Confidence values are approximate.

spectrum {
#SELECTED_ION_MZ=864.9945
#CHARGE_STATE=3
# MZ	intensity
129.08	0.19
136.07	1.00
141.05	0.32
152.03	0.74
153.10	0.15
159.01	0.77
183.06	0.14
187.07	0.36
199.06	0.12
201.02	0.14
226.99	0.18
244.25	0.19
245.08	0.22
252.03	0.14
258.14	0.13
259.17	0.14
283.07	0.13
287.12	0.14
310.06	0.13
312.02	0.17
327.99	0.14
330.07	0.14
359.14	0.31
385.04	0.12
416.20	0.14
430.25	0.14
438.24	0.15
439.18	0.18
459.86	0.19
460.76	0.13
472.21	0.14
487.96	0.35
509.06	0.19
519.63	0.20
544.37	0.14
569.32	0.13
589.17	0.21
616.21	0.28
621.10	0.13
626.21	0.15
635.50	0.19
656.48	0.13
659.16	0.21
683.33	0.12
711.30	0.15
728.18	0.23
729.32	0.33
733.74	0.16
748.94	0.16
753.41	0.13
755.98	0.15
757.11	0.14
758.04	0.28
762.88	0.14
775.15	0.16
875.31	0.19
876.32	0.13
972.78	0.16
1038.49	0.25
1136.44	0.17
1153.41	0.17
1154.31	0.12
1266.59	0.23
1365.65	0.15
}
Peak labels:
- y3+, 385.04
- b2+, 187.07
- b3+, 244.25
- b4+, 359.14
- b7+, 775.15
- y1-H2O+, 129.08
- y3-H3PO4+, 287.12
- y4-H3PO4+, 416.20
- y5-H3PO4+, 544.37
- y9-H3PO4+, 1136.44
- a8+, 875.31
- immonium Y, 136.07
- immonium W, 159.01
Sequences that fit:
1) ADGDWDDQEVLDYFS(+79.97)DKES(+79.97)AK (55%)
2) ADGDWDDQEVLDY(+79.97)FSDKES(+79.97)AK (45%)
The doubt is over which residue is modified.
Measured neutral mass: 2591.962 Da

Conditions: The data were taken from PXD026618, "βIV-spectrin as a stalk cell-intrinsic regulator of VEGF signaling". In terms of species, the sample is from Mus musculus. Experimental condition: material: endothelial cells; extract: phosphopeptide enrichment, TiO2. Instrument: Orbitrap Fusion Lumos. Fragment m/z values are accurate only to about 0.5.